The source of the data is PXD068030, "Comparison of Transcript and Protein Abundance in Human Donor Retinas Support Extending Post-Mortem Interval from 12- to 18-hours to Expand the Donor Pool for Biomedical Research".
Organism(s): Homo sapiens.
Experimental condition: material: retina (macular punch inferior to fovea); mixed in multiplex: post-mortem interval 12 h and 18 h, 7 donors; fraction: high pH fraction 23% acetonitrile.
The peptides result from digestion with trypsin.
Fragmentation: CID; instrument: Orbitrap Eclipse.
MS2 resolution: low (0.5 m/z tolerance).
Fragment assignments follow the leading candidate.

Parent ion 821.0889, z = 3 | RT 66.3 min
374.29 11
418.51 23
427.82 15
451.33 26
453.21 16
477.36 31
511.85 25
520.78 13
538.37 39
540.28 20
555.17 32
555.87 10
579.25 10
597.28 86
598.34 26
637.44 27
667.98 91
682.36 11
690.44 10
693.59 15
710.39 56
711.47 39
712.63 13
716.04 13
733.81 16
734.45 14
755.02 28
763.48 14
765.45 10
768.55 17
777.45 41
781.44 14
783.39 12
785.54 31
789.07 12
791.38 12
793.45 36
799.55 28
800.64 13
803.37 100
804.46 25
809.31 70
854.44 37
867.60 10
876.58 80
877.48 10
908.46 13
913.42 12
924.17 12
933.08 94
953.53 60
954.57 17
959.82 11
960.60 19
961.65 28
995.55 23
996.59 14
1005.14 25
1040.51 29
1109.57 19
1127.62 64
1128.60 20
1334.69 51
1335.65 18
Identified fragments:
ion	m/z
y3	453.21
y4	540.28
y5-H2O	579.25
y5	597.28
y5 isotope	598.34
y13 2+	667.98
b3	682.36
y6	710.39
b12 2+	733.81
y15 2+	755.02
b4-H2O	765.45
b13-H2O 2+	768.55
b13 2+	777.45
b4	783.39
y7-H2O	791.38
y7	809.31
b5	854.44
b15-H2O 2+	867.60
b15 2+	876.58
y8	908.46
b16-H2O 2+	924.17
b16 2+	933.08
b6	953.53
b6 isotope	954.57
b17 2+	961.65
y9	995.55
y9 isotope	996.59
b18 2+	1005.14
b7	1040.51
b8-H2O	1109.57
b8	1127.62
b8 isotope	1128.60
y13	1334.69
y13 isotope	1335.65
Peptide call: [TMTpro]-EFTTAVSSPGGQSVVLGSYDR (confidence 0.99)
Formula: C101[13C]7H170N26[15N]2O37
Calculated mass: 2460.2457 Da
Cleavages seen: 13 of 20
Protein: Intraflagellar transport protein 172 homolog (IFT172, Q9UG01)
Organism: Homo sapiens
Neutral mass: 2460.245 Da